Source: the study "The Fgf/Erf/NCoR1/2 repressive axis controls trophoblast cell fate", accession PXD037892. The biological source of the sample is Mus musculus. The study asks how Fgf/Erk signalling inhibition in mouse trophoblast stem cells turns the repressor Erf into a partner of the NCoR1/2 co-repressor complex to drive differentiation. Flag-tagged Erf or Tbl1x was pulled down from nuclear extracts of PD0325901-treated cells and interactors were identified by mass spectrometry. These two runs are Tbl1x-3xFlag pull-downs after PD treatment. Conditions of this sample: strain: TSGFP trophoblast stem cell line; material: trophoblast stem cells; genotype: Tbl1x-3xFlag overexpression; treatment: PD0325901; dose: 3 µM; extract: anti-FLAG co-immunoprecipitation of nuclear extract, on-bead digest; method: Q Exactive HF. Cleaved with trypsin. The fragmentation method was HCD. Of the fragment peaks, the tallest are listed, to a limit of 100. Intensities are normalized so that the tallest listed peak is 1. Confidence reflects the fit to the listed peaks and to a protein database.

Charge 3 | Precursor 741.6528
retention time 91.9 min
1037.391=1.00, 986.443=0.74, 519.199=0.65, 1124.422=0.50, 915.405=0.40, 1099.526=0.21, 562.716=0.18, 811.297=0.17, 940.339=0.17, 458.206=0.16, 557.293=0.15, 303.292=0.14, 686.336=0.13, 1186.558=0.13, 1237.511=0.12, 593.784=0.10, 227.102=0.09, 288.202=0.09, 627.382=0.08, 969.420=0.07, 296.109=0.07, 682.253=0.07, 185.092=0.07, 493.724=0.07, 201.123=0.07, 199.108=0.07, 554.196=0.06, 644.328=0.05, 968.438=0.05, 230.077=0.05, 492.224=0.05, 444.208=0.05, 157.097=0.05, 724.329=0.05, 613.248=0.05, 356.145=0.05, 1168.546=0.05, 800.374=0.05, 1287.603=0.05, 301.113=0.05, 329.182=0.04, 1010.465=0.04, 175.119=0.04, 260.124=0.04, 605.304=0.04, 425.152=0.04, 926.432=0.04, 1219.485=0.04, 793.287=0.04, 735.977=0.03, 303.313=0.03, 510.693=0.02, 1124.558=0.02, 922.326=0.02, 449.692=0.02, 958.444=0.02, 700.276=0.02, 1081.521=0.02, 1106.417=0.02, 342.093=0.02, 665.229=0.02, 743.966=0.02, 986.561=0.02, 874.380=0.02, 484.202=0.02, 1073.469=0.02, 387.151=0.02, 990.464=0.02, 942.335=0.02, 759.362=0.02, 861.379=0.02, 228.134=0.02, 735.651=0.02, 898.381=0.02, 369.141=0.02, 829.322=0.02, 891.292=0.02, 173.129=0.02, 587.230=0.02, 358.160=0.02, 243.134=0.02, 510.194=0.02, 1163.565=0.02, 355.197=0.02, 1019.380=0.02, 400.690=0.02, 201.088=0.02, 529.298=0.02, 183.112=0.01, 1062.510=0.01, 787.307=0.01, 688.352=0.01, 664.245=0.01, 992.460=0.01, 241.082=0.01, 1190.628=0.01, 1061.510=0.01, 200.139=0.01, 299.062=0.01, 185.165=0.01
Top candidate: KAEDIENDALSPEEQEEC[+45.9877]K
How sure: confident, 99%
Theoretical neutral mass: 2221.9355 Da
Error: +0.5 ppm
Bonds covered: 16 of 18
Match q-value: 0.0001
Source protein: E3 SUMO-protein ligase RanBP2 (Ranbp2, Q9ERU9)
Location: 690-708
Protein's organism: Mus musculus
Precursor neutral mass: 2221.937 Da
Residues the ladder does not order: K1-A2, C18-K19
Peak labels:
ion	m/z
SP-CO internal	157.10
LS-CO internal	173.13
b2-NH3	183.11
SP internal	185.09
PE-CO internal	199.11
b2	200.14
AE internal	201.09
LS internal	201.12
PE internal	227.10
ND internal	230.08
IE internal	243.13
y2	296.11
NDA internal	301.11
b3	329.18
PEE internal	356.15
EDI internal	358.16
EEQ-H2O internal	369.14
EEQ internal	387.15
b7++	400.69
y3	425.15
b4	444.21
b8-NH3++	449.69
b8++	458.21
PEEQ internal	484.20
b9++	493.72
y8-H2O++	510.19
y8++	519.20
a5	529.30
y4	554.20
b5	557.29
y9++	562.72
b11++	593.78
PEEQE internal	613.25
y5-H2O	664.25
y5-NH3	665.23
y5	682.25
b6	686.34
prec-H2O+++	735.65
prec-NH3+++	735.98
y6-H2O	793.29
b7	800.37
y6	811.30
b8-NH3	898.38
b8	915.41
y7-H2O	922.33
y7	940.34
a9	958.44
b9-H2O	968.44
b9-NH3	969.42
b9	986.44
y8-H2O	1019.38
y8	1037.39
b10-H2O	1081.52
b10	1099.53
y9-H2O	1106.42
y9	1124.42
b11-H2O	1168.55
b11	1186.56
y10-H2O	1219.49
y10	1237.51